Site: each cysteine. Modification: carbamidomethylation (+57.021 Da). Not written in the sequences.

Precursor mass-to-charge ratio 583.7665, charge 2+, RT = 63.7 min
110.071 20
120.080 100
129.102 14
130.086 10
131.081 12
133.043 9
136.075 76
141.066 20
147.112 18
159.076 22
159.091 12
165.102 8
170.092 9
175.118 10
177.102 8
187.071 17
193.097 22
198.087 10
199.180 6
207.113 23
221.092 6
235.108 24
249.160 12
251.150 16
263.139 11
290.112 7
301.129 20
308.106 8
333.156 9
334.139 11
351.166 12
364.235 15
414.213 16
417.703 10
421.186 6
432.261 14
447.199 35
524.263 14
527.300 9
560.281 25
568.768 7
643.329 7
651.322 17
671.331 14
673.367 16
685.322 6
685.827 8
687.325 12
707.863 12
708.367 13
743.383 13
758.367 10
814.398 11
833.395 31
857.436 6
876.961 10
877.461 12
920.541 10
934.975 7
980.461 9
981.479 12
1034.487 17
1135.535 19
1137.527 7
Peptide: ADFCIIHYAG (very high, 99%)
Elemental formula: C53H75N13O15S; Calculated monoisotopic mass: 1165.5226 Da; Error: -3.6 ppm; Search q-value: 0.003; Neutral mass: 1165.518 Da; Specificity: one end was not made by the enzyme
Identified fragments: {"110.07": "immonium H", "120.08": "immonium F", "133.04": "immonium C(cam)", "136.08": "immonium Y", "159.08": "a2", "187.07": "b2", "334.14": "b3", "364.24": "int IIH", "414.21": "int IHY", "421.19": "int FCI", "447.20": "y4", "524.26": "int CIIH", "527.30": "int IIHY", "560.28": "y5", "673.37": "y6", "833.40": "y7", "980.46": "y8"}

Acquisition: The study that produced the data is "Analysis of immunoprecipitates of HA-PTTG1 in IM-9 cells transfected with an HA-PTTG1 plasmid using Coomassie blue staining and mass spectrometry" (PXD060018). Sample from Homo sapiens. Conditions of this sample: strain: IM-9; material: cells; genotype: overexpression of HA-PTTG1; treatment: anti-HA immunoprecipitation (bait HA-PTTG1); extract: anti-HA agarose immunoprecipitate, SDS-PAGE gel bands. Digestion: trypsin. Acquisition: HCD on LTQ Orbitrap.